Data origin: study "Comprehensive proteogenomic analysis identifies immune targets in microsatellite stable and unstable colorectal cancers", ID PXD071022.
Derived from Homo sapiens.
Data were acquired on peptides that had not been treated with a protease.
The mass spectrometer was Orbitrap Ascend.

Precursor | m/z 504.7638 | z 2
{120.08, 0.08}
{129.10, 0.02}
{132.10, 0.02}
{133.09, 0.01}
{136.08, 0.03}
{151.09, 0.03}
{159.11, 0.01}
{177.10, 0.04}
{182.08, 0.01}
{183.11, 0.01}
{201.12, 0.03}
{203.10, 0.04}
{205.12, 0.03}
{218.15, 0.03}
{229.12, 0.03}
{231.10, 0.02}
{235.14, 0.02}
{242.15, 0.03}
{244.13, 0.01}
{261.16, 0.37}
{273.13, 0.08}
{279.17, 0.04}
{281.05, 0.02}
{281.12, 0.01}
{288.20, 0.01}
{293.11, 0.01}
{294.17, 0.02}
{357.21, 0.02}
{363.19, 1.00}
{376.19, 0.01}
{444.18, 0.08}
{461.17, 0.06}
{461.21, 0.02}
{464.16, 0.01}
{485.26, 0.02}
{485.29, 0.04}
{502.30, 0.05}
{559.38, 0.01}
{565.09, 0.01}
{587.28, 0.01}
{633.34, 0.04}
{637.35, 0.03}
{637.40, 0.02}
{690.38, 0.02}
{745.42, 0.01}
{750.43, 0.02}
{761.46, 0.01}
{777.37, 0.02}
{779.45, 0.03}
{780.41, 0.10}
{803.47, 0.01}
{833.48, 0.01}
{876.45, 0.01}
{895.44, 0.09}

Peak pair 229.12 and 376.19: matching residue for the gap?
With a residue mass of 147.07, phenylalanine (F) matches the gap of 147.07.

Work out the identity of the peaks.
120.08 [imm F], 132.10 [y1], 201.12 [a2], 229.12 [b2], 288.20 [y2], 376.19 [b3], 502.30 [y4], 633.34 [y5], 780.41 [y6], 895.44 [y7]

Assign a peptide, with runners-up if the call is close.
IDFMVDRL
How sure: almost certain

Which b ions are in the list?
b2 and b3.

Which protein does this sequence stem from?
Maspardin (SPG21, Q9NZD8), residues 181 to 188.